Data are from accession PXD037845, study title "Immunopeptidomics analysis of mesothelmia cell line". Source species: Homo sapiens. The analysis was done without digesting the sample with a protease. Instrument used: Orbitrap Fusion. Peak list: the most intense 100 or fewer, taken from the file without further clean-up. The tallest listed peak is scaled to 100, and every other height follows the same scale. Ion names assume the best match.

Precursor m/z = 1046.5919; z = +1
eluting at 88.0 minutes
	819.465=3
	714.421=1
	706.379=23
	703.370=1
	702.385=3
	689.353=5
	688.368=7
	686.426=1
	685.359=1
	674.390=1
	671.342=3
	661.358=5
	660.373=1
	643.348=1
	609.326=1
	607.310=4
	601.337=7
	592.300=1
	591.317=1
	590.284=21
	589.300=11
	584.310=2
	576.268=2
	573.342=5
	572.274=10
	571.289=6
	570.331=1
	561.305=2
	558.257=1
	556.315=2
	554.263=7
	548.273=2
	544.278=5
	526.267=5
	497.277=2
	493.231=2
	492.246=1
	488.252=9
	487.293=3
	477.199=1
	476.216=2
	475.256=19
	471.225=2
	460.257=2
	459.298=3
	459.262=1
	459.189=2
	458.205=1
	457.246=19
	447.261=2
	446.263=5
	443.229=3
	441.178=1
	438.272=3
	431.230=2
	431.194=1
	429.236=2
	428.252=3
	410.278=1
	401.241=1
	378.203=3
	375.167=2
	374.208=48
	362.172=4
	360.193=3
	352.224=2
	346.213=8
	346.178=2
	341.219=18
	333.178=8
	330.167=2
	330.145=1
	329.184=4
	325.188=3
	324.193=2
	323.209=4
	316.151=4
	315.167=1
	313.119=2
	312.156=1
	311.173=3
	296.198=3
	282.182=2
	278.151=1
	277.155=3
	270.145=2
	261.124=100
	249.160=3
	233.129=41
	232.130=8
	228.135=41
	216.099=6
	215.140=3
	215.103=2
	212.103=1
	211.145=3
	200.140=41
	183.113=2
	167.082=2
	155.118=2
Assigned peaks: a2 at 200.140, b2 at 228.135, y2 at 232.130, internal ITN-H2O at 311.173, y3-H2O at 315.167, internal ITN at 329.184, y3 at 333.178, b3 at 341.219, internal YIT-H2O at 360.193, internal IPY at 374.208, internal YIT at 378.203, a4 at 410.278, y4-H2O at 428.252, y4-NH3 at 429.236, b4 at 438.272, y4 at 446.263, internal PYIT at 475.256, internal IIPY at 487.293, internal YITN at 492.246, a5 at 573.342, b5-NH3 at 584.310, internal PYITN at 589.300, y5-H2O at 591.317, y5-NH3 at 592.300, b5 at 601.337, y5 at 609.326, a6 at 686.426, y6-H2O at 688.368, y6-NH3 at 689.353, y6 at 706.379, b6 at 714.421, y7 at 819.465
Top hit: NIIPYITNV
Conf.: very high
Molecular formula: C49H79N11O14
Monoisotopic mass: 1045.5808 Da
Precursor error: +3.7 ppm
Matched intensity: 44%
Precursor neutral mass: 1045.585 Da
Residues the ladder does not order: N1-I2, N8-V9